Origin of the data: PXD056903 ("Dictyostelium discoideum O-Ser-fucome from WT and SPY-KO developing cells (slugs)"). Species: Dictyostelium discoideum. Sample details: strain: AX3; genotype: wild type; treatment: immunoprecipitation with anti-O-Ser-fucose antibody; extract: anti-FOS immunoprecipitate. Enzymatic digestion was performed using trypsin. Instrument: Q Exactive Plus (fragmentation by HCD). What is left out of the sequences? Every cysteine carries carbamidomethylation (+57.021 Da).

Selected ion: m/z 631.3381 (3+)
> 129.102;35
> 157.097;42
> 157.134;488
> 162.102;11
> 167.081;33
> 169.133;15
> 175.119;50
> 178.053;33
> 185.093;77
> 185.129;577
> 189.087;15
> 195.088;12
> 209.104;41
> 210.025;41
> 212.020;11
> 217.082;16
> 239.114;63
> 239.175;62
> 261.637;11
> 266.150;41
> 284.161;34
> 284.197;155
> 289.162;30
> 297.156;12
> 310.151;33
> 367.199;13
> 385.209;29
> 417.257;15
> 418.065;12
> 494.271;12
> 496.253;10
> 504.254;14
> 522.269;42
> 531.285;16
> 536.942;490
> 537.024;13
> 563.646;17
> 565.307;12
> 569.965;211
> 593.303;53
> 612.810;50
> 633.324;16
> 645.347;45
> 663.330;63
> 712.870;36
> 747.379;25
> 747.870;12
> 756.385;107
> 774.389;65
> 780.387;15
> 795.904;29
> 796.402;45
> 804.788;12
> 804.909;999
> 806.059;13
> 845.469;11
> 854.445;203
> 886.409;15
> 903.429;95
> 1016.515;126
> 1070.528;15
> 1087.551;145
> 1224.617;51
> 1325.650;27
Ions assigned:
- 175.119: y1 +R
- 289.162: y2 +N
- 417.257: y3 +K
- 266.150: y4²⁺ +N
- 645.347: y5 +N
- 774.389: y6 +E
- 903.429: y7 +E
- 1016.515: y8 +I
- 1087.551: y9 +A
- 1224.617: y10 +H
- 612.810: y10²⁺
- 1325.650: y11 +T
- 663.330: y11²⁺
- 712.870: y12²⁺ +V
- 756.385: y13²⁺ +S
- 804.909: y14²⁺ +P
- 536.942: y14³⁺
- 854.445: y15²⁺ +V
- 569.965: y15³⁺
- 185.129: b2 +AI
- 284.197: b3 +V
- 886.409: y7-NH3
- 1070.528: y9-NH3
- 747.379: y13-H2O²⁺
- 747.870: y13-NH3²⁺
- 795.904: y14-H2O²⁺
- 796.402: y14-NH3²⁺
- 157.134: a2
- 157.097: int(PS-CO)
- 167.081: int(PS-H2O)
- 185.093: int(PS)
- 209.104: int(HA)
- 239.114: int(TH)
- 284.161: int(VPS)
- 310.151: int(THA)
- 385.209: int(PSVT)
- 522.269: int(PSVTH)
- 593.303: int(PSVTHA)
Leading candidate: AIVPSVTHAIEENNKNR
Reliability: near certain, 99%
Chemical formula: C80H134N26O27
Calculated monoisotopic mass: 1890.9912 Da
Error: +0.7 ppm
Protein's organism: Dictyostelium discoideum
Measured neutral mass: 1890.992 Da